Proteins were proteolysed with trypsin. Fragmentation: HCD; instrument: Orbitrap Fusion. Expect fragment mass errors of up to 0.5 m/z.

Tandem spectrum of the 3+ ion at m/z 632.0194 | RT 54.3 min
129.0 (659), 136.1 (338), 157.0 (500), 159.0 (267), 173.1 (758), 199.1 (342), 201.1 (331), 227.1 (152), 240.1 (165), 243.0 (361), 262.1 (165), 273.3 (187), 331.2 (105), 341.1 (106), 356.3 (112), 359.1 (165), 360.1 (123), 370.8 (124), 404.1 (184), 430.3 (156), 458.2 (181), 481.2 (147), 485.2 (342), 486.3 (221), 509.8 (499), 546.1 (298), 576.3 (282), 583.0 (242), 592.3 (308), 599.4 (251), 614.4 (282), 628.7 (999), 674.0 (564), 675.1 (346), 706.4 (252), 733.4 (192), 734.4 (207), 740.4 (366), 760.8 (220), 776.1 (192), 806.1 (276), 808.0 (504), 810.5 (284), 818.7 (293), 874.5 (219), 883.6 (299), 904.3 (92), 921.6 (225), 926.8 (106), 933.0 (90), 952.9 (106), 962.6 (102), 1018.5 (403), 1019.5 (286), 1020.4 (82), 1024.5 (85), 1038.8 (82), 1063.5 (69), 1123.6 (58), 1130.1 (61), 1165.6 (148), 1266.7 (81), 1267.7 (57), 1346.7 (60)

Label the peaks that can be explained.
y1-H2O+ = 129.0, immonium Y = 136.1, b2-H2O+ = 240.1, b4+ = 458.2, y8++ = 509.8, b11-H2O++ = 592.3, b15++ or y15-H2O++ = 874.5, y15++ = 883.6, y7+ = 921.6, y8+ = 1018.5, y8+ M+1 = 1019.5, y9+ = 1165.6, y10+ = 1266.7, y10+ M+1 = 1267.7

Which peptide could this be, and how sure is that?
KELSAVTFPDIIRNYK
Match confidence: 0.99

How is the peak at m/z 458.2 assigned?
The signal at m/z 458.2 corresponds to b4+, namely the first 4 residues (KELS), charge 1+.

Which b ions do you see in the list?
b4.